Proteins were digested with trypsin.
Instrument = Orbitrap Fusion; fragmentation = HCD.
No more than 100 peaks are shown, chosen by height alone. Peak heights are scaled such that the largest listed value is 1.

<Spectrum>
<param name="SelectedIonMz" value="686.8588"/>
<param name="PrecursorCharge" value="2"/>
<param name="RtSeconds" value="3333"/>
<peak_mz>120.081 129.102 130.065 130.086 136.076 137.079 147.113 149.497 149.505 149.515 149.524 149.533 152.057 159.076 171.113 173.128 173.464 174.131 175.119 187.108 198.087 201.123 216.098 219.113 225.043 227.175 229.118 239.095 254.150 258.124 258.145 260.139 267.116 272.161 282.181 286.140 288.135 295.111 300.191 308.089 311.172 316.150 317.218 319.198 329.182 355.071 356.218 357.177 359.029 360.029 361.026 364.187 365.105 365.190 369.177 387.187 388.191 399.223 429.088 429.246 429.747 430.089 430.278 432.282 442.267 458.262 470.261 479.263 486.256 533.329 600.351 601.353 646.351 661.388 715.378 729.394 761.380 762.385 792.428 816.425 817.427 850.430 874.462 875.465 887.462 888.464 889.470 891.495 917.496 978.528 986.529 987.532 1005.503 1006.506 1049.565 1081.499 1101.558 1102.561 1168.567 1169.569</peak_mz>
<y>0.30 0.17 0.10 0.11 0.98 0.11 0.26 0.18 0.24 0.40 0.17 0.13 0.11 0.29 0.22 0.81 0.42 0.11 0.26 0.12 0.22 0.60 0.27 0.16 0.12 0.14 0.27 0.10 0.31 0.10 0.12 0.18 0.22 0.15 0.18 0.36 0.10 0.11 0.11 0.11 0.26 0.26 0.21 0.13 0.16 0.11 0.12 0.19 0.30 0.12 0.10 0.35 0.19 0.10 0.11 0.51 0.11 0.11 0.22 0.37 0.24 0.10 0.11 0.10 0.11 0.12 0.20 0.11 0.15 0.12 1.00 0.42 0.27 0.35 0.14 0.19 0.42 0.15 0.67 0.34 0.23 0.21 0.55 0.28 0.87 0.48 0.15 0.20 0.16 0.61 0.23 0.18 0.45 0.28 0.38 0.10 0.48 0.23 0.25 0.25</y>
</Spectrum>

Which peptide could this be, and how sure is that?
ASLDVATDPWGIK
Assignment confidence: very strong
Other candidates: none close

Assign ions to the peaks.
  600.351 y5
  887.462 y8
  387.187 b4
  1101.558 y10
  888.464 y8 iso1
  601.353 y5 iso1
  286.140 internal DVA
  816.425 y7
  254.150 b3-H2O
  159.076 b2
  316.150 internal SLD
  147.113 y1
  986.529 y9
  1102.561 y10 iso1
  817.427 y7 iso1
  317.218 y3
  987.532 y9 iso1
  129.102 y1-H2O
  272.161 b3
  486.256 b5
  889.470 y8 iso2
  715.378 y6
  458.262 a5
  388.191 b4 iso1
  300.191 y3-NH3
  130.086 y1-NH3
  399.223 internal LDVA
  369.177 b4-H2O